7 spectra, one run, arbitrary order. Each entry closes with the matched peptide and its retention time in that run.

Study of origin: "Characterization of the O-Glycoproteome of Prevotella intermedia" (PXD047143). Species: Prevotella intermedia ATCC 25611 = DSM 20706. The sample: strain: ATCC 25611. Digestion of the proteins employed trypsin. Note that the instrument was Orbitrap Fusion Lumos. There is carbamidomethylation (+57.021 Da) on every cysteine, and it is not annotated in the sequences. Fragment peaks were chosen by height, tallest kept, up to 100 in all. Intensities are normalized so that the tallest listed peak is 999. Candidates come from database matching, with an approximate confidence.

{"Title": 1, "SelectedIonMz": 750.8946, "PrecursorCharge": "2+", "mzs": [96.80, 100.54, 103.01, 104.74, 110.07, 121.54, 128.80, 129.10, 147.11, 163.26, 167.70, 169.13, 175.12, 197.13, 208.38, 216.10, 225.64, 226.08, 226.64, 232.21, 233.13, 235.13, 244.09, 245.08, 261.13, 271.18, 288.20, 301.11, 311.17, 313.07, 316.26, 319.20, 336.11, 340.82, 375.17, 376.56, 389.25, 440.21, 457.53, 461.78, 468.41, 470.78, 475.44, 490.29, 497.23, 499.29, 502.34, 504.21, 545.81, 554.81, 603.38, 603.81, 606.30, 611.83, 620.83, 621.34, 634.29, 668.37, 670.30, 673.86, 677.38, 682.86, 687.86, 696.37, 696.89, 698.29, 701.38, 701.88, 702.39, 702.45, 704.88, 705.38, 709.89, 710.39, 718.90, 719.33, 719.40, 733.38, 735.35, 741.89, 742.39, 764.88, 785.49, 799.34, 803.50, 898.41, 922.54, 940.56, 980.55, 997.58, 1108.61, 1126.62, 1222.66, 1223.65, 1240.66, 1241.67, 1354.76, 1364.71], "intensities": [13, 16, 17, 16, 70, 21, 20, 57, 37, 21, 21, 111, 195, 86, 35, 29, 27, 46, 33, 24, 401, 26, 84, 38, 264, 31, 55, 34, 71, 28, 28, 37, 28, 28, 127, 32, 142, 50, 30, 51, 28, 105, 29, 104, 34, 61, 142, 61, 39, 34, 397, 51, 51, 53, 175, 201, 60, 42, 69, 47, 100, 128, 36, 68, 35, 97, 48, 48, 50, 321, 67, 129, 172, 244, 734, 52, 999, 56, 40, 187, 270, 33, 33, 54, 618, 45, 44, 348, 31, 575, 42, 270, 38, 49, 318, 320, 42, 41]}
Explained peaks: 175.12: y1 | 288.20: y2 | 389.25: y3 | 502.34: y4 | 603.38: y5 | 702.45: y6 | 803.50: y7 | 940.56: y8 | 470.78: y8(2+) | 997.58: y9 | 499.29: y9(2+) | 1126.62: y10 | 1240.66: y11 | 620.83: y11(2+) | 677.38: y12(2+) | 261.13: b2 | 375.17: b3 | 504.21: b4 | 698.29: b6 | 799.34: b7 | 898.41: b8 | 271.18: y2-NH3 | 785.49: y7-H2O | 461.78: y8-H2O(2+) | 980.55: y9-NH3 | 490.29: y9-H2O(2+) | 1108.61: y10-H2O | 554.81: y10-H2O(2+) | 1222.66: y11-H2O | 611.83: y11-H2O(2+) | 668.37: y12-H2O(2+) | 197.13: b2-CH4SO | 311.17: b3-CH4SO | 440.21: b4-CH4SO | 497.23: b5-CH4SO | 634.29: b6-CH4SO | 735.35: b7-CH4SO | 233.13: a2 | 670.30: a6 | 718.90: prec-CH4SO(2+) | 741.89: prec-H2O(2+) | 742.39: prec-NH3(2+) | 216.10: internal NE-CO | 226.08: internal NE-H2O | 244.09: internal NE | 301.11: internal NEG | 110.07: imm(H) | 621.34: y11(2+) M+1 | 719.40: prec-CH4SO(2+) M+1 | 1223.65: y11-H2O M+1 | 1241.67: y11 M+1
Putative peptide: M[Oxidation]LNEGHTVTLTLR
Assignment confidence: 99%
Retention time: 31.2 min

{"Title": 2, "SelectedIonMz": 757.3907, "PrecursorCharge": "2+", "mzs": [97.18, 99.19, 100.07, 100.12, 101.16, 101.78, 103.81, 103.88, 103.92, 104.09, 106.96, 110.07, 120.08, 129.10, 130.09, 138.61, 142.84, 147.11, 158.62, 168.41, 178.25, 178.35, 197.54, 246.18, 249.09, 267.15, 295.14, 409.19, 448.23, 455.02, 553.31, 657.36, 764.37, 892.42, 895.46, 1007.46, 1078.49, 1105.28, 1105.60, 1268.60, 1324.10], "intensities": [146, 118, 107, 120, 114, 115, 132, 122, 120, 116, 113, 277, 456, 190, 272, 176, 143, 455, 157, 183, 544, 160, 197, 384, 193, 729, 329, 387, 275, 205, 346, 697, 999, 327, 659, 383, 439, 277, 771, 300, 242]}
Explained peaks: 147.11: y1 | 246.18: y2 | 657.36: y6 | 895.46: y8 | 448.23: y8(2+) | 1105.60: y10 | 553.31: y10(2+) | 295.14: b2 | 409.19: b3 | 1268.60: b11 | 129.10: y1-H2O | 130.09: y1-NH3 | 267.15: a2 | 110.07: imm(H) | 120.08: imm(F)
Putative peptide: FFNPIHTPNAEVK
Assignment confidence: 99%
Another precursor seems to contribute: TM[Oxidation]WADGAPGYQSGR [z=2] - 249.09: b2 | 764.37: y7 | 892.42: y9 | 1007.46: y10 | 1078.49: y11
Retention time: 34.0 min

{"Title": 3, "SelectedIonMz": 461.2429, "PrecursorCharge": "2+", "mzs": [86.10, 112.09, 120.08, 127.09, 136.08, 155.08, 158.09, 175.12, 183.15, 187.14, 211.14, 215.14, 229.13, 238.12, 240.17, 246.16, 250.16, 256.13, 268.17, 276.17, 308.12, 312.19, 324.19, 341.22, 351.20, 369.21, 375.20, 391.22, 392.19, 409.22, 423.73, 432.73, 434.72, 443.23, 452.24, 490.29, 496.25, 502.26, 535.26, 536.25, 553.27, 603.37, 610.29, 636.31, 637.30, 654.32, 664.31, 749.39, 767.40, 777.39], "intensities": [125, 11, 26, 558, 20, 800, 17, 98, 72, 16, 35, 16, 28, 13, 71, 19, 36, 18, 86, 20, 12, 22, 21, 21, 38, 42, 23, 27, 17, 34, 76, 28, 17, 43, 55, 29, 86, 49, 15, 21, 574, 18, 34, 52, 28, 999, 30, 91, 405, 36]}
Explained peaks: 175.12: y1 | 246.16: y2 | 409.22: y3 | 496.25: y4 | 553.27: y5 | 654.32: y6 | 767.40: y7 | 432.73: y8(2+) | 155.08: b2 | 268.17: b3 | 369.21: b4 | 158.09: y1-NH3 | 229.13: y2-NH3 | 392.19: y3-NH3 | 535.26: y5-H2O | 536.25: y5-NH3 | 636.31: y6-H2O | 637.30: y6-NH3 | 749.39: y7-H2O | 375.20: y7-H2O(2+) | 423.73: y8-H2O(2+) | 250.16: b3-H2O | 351.20: b4-H2O | 127.09: a2 | 240.17: a3 | 341.22: a4 | 452.24: prec-H2O(2+) | 183.15: internal PL-CO | 187.14: internal LT-CO | 211.14: internal PL | 215.14: internal LT | 308.12: internal GSY | 312.19: internal PLT | 86.10: imm(L/I) | 112.09: imm(R-NH3) | 136.08: imm(Y)
Putative peptide: GPLTGSYAR
Assignment confidence: 99%
Another precursor seems to contribute: RPHVIFQPETR [z=3] - 276.17: y2 | 391.22: b3 | 490.29: b4 | 502.26: y4 | 603.37: b5 | 777.39: y6
Retention time: 25.3 min

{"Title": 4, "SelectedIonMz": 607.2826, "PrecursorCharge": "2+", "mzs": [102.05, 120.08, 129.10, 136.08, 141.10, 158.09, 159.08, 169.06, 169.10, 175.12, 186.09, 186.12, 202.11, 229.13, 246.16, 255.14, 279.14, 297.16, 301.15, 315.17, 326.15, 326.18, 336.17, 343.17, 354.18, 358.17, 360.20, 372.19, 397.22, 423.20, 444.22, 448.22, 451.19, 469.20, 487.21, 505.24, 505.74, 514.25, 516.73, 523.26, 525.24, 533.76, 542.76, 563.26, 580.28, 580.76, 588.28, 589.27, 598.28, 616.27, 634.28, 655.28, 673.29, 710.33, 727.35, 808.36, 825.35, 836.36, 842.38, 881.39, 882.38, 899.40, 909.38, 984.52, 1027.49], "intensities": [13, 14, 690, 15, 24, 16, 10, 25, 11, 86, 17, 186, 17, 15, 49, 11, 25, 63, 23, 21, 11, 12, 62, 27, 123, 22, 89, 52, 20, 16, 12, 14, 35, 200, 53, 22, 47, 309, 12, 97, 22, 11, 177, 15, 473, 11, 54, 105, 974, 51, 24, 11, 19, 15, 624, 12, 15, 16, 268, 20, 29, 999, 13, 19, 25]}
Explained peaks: 175.12: y1 | 246.16: y2 | 360.20: y3 | 523.26: y4 | 580.28: y5 | 727.35: y6 | 842.38: y7 | 899.40: y8 | 1027.49: y9 | 514.25: y9(2+) | 542.76: y10(2+) | 315.17: b3 | 372.19: b4 | 487.21: b5 | 634.28: b6 | 158.09: y1-NH3 | 229.13: y2-NH3 | 343.17: y3-NH3 | 563.26: y5-NH3 | 710.33: y6-NH3 | 825.35: y7-NH3 | 881.39: y8-H2O | 882.38: y8-NH3 | 505.24: y9-H2O(2+) | 505.74: y9-NH3(2+) | 533.76: y10-H2O(2+) | 169.06: b2-H2O | 297.16: b3-H2O | 354.18: b4-H2O | 469.20: b5-H2O | 616.27: b6-H2O | 673.29: b7-H2O | 836.36: b8-H2O | 102.05: a1 | 159.08: a2 | 598.28: prec-H2O(2+) | 186.09: internal NA | 186.12: internal GK | 301.15: internal KGD | 358.17: internal GKGD | 448.22: internal KGDF | 120.08: imm(F) | 136.08: imm(Y)
Putative peptide: EGKGDFGYNAR
Assignment confidence: 99%
Retention time: 22.2 min

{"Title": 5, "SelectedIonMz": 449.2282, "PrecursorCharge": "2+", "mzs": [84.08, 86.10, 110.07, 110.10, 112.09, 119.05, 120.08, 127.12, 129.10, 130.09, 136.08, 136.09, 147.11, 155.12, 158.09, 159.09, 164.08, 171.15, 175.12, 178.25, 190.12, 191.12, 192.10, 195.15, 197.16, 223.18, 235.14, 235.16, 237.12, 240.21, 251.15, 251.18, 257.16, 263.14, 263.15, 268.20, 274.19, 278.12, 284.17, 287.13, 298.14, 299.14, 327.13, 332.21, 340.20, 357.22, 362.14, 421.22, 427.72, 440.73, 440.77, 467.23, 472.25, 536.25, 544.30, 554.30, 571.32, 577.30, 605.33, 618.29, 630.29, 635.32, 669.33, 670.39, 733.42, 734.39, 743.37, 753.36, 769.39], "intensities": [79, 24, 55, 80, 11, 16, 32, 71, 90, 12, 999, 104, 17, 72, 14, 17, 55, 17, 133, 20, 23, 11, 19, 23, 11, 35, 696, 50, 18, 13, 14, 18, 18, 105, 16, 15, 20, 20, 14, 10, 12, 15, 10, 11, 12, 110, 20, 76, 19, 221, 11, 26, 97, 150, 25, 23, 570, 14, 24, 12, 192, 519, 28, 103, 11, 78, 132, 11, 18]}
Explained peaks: 175.12: y1 | 274.19: y2 | 421.22: y3 | 536.25: y4 | 635.32: y5 | 734.39: y6 | 263.14: b2 | 158.09: y1-NH3 | 257.16: y2-NH3 | 357.22: y3-CH4SO | 472.25: y4-CH4SO | 571.32: y5-CH4SO | 618.29: y5-NH3 | 670.39: y6-CH4SO | 235.14: a2 | 362.14: internal VDM[Oxidation] | 112.09: imm(R-NH3) | 136.08: imm(Y)
Putative peptide: YVVDM[Oxidation]VR
Assignment confidence: 99%
Retention time: 26.7 min

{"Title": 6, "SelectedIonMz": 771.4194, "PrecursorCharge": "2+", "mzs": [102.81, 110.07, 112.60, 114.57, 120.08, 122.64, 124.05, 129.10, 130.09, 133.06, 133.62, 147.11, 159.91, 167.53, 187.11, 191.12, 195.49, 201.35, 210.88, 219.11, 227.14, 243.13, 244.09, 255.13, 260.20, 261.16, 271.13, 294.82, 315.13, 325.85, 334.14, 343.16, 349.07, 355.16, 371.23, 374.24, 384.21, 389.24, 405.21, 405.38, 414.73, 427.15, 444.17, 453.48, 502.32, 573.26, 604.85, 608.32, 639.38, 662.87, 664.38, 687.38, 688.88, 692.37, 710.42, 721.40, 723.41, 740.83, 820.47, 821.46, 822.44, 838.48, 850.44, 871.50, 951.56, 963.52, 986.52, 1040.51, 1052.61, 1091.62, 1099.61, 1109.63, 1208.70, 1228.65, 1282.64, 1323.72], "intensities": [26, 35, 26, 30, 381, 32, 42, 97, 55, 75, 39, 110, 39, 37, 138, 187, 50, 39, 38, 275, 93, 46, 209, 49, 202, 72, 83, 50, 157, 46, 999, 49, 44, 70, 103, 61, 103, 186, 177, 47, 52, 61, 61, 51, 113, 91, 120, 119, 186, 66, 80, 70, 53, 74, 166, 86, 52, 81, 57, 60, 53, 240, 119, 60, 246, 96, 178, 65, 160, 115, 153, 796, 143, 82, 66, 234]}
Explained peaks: 147.11: y1 | 260.20: y2 | 389.24: y3 | 502.32: y4 | 639.38: y5 | 710.42: y6 | 838.48: y7 | 951.56: y8 | 1052.61: y9 | 1109.63: y10 | 1208.70: y11 | 604.85: y11(2+) | 1323.72: y12 | 219.11: b2 | 334.14: b3 | 1040.51: b10 | 1282.64: b12 | 129.10: y1-H2O | 130.09: y1-NH3 | 371.23: y3-H2O | 820.47: y7-H2O | 1091.62: y10-H2O | 688.88: y13-H2O(2+) | 573.26: b6-H2O | 191.12: a2 | 243.13: internal IE | 343.16: internal ADVG | 110.07: imm(H) | 120.08: imm(F) | 821.46: y7-H2O M+1
Putative peptide: FADVGTIQAHIELK
Assignment confidence: 99%
Retention time: 39.7 min

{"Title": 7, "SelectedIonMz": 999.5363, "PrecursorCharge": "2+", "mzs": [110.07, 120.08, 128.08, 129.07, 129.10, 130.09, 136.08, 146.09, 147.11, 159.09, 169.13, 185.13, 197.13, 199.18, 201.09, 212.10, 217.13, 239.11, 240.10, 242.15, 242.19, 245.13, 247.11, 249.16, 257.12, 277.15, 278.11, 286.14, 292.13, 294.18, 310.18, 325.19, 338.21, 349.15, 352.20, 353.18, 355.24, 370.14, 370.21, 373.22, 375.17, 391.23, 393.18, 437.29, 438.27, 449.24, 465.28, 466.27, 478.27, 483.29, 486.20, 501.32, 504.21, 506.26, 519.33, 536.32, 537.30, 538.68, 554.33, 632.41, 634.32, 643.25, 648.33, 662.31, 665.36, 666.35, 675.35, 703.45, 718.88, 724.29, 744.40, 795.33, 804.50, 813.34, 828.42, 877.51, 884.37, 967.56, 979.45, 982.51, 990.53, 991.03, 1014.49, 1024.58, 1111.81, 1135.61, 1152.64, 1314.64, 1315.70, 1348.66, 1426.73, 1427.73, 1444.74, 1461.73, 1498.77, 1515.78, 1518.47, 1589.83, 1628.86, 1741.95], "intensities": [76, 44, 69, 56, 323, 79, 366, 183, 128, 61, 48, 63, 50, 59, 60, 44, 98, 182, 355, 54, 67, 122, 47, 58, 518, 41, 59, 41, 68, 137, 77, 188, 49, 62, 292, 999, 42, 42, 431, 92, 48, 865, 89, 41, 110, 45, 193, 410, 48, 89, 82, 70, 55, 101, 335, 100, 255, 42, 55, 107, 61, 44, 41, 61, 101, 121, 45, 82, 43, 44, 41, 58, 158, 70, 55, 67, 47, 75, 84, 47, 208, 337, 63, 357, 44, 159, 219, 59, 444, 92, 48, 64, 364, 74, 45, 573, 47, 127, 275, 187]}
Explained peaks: 147.11: y1 | 294.18: y2 | 391.23: y3 | 519.33: y4 | 632.41: y5 | 703.45: y6 | 804.50: y7 | 967.56: y8 | 1024.58: y9 | 1152.64: y10 | 1315.70: y11 | 1444.74: y12 | 1515.78: y13 | 1628.86: y14 | 1741.95: y15 | 257.12: b2 | 370.21: b3 | 483.29: b4 | 554.33: b5 | 129.10: y1-H2O | 130.09: y1-NH3 | 277.15: y2-NH3 | 373.22: y3-H2O | 501.32: y4-H2O | 1135.61: y10-NH3 | 1426.73: y12-H2O | 239.11: b2-H2O | 240.10: b2-NH3 | 352.20: b3-H2O | 353.18: b3-NH3 | 465.28: b4-H2O | 466.27: b4-NH3 | 536.32: b5-H2O | 537.30: b5-NH3 | 665.36: b6-H2O | 666.35: b6-NH3 | 828.42: b7-H2O | 1014.49: b9-NH3 | 1348.66: b12-H2O | 1461.73: b13-H2O | 1589.83: b14-H2O | 990.53: prec-H2O(2+) | 991.03: prec-NH3(2+) | 185.13: internal LA | 201.09: internal AE | 217.13: internal PF-CO | 242.15: internal QL | 242.19: internal LK | 245.13: internal PF | 292.13: internal YQ | 349.15: internal YQG | 355.24: internal QLL | 393.18: internal GYTA | 449.24: internal YTAL | 120.08: imm(F) | 136.08: imm(Y) | 1427.73: y12-H2O M+1
Putative peptide: QQLLAEYQGYTALKPFK
Assignment confidence: 99%
Retention time: 42.6 min